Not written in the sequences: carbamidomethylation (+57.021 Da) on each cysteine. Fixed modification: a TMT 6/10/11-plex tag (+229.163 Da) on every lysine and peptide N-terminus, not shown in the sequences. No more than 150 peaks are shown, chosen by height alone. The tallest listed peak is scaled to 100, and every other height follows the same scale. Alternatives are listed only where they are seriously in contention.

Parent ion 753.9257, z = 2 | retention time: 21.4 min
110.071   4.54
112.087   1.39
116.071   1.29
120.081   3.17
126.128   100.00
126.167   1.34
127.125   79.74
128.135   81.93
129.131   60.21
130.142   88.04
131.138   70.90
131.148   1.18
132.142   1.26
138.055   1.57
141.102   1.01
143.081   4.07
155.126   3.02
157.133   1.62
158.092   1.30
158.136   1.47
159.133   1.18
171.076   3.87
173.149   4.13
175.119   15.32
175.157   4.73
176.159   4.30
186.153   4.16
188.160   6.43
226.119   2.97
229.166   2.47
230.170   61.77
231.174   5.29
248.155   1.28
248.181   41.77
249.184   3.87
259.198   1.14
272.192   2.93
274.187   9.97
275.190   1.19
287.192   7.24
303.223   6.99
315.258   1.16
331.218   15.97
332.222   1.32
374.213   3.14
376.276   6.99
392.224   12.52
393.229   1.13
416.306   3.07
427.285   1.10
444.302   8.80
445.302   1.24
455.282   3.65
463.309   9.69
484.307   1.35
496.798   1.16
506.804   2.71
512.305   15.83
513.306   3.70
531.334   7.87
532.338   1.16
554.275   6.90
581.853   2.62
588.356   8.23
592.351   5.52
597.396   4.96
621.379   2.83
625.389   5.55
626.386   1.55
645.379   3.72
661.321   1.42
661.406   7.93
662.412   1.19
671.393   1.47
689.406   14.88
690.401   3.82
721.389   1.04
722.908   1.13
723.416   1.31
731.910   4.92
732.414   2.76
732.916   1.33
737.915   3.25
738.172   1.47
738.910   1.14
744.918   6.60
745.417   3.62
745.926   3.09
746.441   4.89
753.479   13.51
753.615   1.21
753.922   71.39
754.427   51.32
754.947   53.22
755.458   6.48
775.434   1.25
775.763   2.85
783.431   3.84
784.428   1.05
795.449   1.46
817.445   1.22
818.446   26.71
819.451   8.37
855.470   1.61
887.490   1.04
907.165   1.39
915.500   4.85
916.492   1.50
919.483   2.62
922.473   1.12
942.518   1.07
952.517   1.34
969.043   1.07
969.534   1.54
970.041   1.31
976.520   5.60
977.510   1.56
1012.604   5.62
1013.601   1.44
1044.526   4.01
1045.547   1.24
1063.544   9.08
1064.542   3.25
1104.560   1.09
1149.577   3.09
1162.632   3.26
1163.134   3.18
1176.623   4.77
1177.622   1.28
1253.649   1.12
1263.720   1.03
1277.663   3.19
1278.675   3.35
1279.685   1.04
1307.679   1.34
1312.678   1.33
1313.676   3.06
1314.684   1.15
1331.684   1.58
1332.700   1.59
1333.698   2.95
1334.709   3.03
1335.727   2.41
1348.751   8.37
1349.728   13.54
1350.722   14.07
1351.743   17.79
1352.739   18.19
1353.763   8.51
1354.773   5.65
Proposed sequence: TLSGTPEESK
Match confidence: 99%
Theoretical neutral mass: 1505.8343 Da | Precursor mass error: +1.7 ppm | Bond coverage: 9 of 9 | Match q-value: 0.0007 | Source protein: Isoform 4 of Collagen alpha-3(VI) chain (COL6A3, P12111-4) | Protein positions: 219-228 | Species: Homo sapiens | Measured neutral mass: 1505.837 Da
Assignments: 376.276: y1, 463.309: y2, 592.351: y3, 721.389: y4, 818.446: y5, 976.520: y7, 1063.544: y8, 1176.623: y9, 331.218: b1, 444.302: b2, 531.334: b3, 588.356: b4, 689.406: b5, 915.500: b7, 671.393: b5-18, 303.223: a1, 416.306: a2, 661.406: a5, 744.918: prec-18^2, 753.922: prec^2, 230.170: cleaved tag, 126.128: reporter, 127.125: reporter, 128.135: reporter, 129.131: reporter, 130.142: reporter, 131.138: reporter, 131.148: reporter, 132.142: reporter+i, 231.174: cleaved tag+i, 332.222: b1+i, 445.302: b2+i, 532.338: b3+i, 662.412: a5+i, 745.417: prec-18^2+i, 754.427: prec^2+i, 819.451: y5+i, 1064.542: y8+i, 1177.622: y9+i

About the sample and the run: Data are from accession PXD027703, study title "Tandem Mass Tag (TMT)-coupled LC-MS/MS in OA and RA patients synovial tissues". Species: Homo sapiens. Conditions of this sample: run type: fraction series; material: synovial tissue; mixed groups: rheumatoid arthritis pools and osteoarthritis pools; extract: high pH reversed-phase peptide fraction. Protease: trypsin. Acquisition: HCD on Q Exactive.